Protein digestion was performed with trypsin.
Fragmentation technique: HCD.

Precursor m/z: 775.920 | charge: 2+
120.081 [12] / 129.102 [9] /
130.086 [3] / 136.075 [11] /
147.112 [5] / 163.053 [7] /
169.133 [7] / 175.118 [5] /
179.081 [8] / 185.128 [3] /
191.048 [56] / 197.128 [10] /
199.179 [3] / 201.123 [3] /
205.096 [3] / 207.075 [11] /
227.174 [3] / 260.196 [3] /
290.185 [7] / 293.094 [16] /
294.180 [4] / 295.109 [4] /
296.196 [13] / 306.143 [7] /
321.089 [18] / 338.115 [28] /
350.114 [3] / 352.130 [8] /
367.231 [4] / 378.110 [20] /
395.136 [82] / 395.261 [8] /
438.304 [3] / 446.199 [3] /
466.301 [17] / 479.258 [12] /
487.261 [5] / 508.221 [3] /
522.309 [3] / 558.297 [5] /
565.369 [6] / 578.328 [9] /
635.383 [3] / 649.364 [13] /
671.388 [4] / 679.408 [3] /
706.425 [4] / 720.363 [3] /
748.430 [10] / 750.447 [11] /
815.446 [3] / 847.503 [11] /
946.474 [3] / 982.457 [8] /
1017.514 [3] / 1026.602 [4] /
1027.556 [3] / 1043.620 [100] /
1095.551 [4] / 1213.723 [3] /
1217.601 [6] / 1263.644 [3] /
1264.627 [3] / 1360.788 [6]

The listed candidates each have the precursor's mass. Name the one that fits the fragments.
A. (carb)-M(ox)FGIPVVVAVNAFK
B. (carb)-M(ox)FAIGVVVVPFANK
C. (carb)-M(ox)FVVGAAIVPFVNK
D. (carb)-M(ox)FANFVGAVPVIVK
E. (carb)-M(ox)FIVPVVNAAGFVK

A

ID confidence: 99%
Fragment annotation: 120.08 Imm-F, 129.10 y1-H2O, 130.09 y1-NH3, 147.11 y1, 163.05 a1, 169.13 PV-CO internal, 191.05 b1, 197.13 PV internal, 205.10 FG internal, 294.18 y2, 296.20 PVV internal, 338.12 b2, 367.23 GIPV internal, 395.14 b3, 395.26 PVVV internal, 466.30 PVVVA internal, 479.26 y4, 508.22 b4, 522.31 y10²⁺, 565.37 PVVVAV internal, 578.33 y5, 649.36 y6, 748.43 y7, 847.50 y8, 1026.60 y10-NH3, 1043.62 y10, 1213.72 y12, 1360.79 y13